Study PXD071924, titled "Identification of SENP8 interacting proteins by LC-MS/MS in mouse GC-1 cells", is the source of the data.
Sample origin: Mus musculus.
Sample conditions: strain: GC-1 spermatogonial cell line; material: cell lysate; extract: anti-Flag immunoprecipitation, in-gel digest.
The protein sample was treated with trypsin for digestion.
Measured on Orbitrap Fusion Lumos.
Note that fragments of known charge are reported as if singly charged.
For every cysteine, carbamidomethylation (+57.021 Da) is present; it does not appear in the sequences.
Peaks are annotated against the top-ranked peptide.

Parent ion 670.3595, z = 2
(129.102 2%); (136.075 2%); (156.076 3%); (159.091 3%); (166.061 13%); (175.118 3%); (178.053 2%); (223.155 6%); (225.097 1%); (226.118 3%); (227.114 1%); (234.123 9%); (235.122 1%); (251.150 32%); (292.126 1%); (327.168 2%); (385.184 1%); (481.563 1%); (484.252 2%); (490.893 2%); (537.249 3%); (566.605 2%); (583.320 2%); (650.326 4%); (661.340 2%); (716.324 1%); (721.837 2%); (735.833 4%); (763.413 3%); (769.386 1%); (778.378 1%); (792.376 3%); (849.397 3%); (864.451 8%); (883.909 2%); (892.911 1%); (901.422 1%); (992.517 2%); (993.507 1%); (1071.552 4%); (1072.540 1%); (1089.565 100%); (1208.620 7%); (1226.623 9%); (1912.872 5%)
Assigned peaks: 175.118 (y(1) +R) | 537.249 (y(4) +SGW(diox)) | 650.326 (y(5) +I) | 763.413 (y(6) +I) | 864.451 (y(7) +T) | 992.517 (y(8) +Q) | 1089.565 (y(9) +P) | 1226.623 (y(10) +H) | 251.150 (b(2) +IH) | 1071.552 (y(9)-18) | 1072.540 (y(9)-17) | 1208.620 (y(10)-18) | 223.155 (a(2)) | 226.118 (internal-PQ) | 327.168 (internal-PQT) | 159.091 (imm W)
Best candidate: IHPQTIISGW(diox)R (0.85)